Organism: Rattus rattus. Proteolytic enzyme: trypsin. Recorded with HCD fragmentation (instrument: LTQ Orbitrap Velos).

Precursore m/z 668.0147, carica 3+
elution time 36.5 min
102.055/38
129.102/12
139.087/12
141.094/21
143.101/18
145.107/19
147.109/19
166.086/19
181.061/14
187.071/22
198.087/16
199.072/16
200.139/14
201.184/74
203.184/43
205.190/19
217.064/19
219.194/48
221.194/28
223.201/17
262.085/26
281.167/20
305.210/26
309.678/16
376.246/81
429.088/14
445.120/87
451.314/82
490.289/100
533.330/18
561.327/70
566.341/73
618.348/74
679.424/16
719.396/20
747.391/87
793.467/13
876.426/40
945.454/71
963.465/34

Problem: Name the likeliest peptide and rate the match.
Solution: (itraq8)-ANAGEESVM(ox)NLDK(itraq8)
Confidence in the match: 99%
Also possible: none close

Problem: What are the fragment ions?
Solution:
- 451.314: y1
- 566.341: y2
- 679.424: y3
- 793.467: y4
- 376.246: b1
- 490.289: b2
- 561.327: b3
- 618.348: b4
- 747.391: b5
- 876.426: b6
- 963.465: b7
- 945.454: b7-H2O
- 533.330: a3
- 719.396: a5
- 187.071: int. GE
- 262.085: int. M(ox)N
- 102.055: Imm-E
- 305.210: whole tag

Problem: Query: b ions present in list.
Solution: b1, b2, b3, b4, b5, b6 and b7.

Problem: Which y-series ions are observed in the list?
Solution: y1, y2, y3 and y4.